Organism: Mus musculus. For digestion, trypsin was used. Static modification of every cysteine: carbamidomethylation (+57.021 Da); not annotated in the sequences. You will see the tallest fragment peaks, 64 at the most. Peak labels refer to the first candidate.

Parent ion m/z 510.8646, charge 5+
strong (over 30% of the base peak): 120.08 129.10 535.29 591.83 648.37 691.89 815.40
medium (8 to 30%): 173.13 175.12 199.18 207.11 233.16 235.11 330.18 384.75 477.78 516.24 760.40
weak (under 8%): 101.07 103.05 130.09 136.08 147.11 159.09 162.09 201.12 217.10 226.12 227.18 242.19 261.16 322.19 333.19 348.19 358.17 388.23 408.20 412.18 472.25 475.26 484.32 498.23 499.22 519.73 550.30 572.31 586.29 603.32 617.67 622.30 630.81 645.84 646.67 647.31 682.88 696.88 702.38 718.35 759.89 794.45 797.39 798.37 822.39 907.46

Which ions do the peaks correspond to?
175.12 → y(1) +R
388.23 → y(3) +NV
475.26 → y(4) +S
603.32 → y(5) +Q
718.35 → y(6) +D
815.40 → y(7) +P
408.20 → y(7)++
472.25 → y(8)++ +K
572.31 → y(10)++ +SL
645.84 → y(11)++ +F
702.38 → y(12)++ +L
759.89 → y(13)++ +D
617.67 → y(16)+++ +GFK
646.67 → y(17)+++ +S
358.17 → b(3) +NKD
516.24 → b(5) +TG
630.81 → b(12)++
586.29 → y(5)-NH3
797.39 → y(7)-H2O
798.37 → y(7)-NH3
226.12 → b(2)-NH3
498.23 → b(5)-H2O
499.22 → b(5)-NH3
622.30 → b(12)-NH3++
330.18 → a(3)
333.19 → internal GFK
348.19 → internal LFS
101.07 → imm Q
120.08 → imm F

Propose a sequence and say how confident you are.
NKDTGPSGFKDLFSLKPDQSNVR
Estimated confidence: 99%

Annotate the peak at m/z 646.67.
The m/z 646.67 peak is y(17)+++, meaning the last 17 residues (SGFKDLFSLKPDQSNVR), charge 3+.